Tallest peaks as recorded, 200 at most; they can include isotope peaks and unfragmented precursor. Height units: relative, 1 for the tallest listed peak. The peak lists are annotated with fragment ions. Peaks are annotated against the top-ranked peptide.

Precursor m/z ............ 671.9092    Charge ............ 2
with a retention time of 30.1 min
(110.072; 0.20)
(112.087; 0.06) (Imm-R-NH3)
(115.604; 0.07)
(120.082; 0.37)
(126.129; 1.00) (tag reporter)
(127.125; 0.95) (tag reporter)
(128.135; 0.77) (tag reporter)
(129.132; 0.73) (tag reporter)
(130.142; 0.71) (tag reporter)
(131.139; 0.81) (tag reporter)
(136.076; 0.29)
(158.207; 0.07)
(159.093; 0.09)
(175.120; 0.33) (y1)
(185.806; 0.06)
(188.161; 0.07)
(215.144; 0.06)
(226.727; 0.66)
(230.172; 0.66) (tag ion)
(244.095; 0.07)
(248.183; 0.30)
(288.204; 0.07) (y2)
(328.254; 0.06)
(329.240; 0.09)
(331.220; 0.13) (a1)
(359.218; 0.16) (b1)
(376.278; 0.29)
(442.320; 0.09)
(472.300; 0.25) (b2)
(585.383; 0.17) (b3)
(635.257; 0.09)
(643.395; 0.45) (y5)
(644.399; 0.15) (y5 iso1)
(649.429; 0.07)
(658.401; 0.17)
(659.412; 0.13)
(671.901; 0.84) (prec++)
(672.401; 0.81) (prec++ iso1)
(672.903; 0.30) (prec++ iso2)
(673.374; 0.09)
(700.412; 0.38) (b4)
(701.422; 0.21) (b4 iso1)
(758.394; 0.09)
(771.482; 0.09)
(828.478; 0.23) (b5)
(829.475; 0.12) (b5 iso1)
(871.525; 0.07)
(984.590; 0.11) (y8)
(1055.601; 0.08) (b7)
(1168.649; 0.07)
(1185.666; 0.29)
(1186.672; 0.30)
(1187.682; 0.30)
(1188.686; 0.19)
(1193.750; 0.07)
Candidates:
- [TMT6plex]-ELIN[Deamidated]QLNIR 99%
Modifications: a TMT 6/10/11-plex tag on the N-terminus and deamidation on N4
Formula: C56[13C]4H104N15[15N]O18
Precursor mass error: +16.3 ppm
Matched intensity: 68%
Backbone bonds with an ion: 7 of 8
Protein: Small ribosomal subunit protein uS15c (rps15, P56805)
Location: 75-83
Precursor neutral mass: 1341.804 Da

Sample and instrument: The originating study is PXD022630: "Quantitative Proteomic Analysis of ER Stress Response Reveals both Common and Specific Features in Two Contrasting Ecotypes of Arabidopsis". In terms of species, the sample is from Arabidopsis thaliana. Sample conditions: material: whole seedlings. Cleaved with trypsin. Instrument = Q Exactive; fragmentation = HCD.